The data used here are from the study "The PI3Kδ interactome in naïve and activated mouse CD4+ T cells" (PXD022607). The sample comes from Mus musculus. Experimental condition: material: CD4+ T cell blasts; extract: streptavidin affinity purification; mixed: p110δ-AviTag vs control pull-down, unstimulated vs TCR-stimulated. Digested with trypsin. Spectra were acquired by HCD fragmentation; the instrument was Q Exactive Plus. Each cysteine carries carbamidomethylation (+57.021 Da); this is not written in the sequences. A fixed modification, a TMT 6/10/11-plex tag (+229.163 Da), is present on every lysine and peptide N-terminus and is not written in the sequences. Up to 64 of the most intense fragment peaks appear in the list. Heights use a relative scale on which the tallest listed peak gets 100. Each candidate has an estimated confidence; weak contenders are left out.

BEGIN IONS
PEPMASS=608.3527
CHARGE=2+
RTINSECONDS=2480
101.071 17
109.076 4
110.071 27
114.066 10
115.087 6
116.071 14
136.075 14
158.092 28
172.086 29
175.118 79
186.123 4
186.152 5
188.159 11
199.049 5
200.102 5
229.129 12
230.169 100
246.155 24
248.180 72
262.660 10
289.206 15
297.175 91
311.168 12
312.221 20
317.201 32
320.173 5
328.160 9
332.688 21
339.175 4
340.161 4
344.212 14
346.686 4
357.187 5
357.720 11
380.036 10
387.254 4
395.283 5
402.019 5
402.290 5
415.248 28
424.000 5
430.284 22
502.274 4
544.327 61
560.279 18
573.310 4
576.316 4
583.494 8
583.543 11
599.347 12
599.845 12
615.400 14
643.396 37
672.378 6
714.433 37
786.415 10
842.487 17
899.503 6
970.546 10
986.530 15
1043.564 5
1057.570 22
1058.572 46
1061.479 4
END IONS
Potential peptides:
1) SLNVAQQAR	near certain
Modifications: only the fixed ones
Molecular formula: C48[13C]4H91N16[15N]O16
Calculated mass: 1214.6934 Da
Precursor mass error: -2.1 ppm
Explained intensity: 49%
Order not shown by the fragments: none
Fragment annotation: 230.169 is intact tag, 175.118 is y1, 544.327 is b3, 643.396 is b4, 714.433 is b5, 317.201 is b1, 158.092 is y1-NH3, 246.155 is y2, 430.284 is b2, 842.487 is b6, 101.071 is imm Q, 289.206 is a1, 615.400 is a4, 229.129 is y2-NH3, 599.845 is parent-NH3^2, 599.347 is parent-H2O^2, 970.546 is b7, 786.415 is y7, 328.160 is int. AQQ, 899.503 is y8, 672.378 is y6, 402.290 is a2, 357.187 is y3-NH3, 573.310 is y5, 502.274 is y4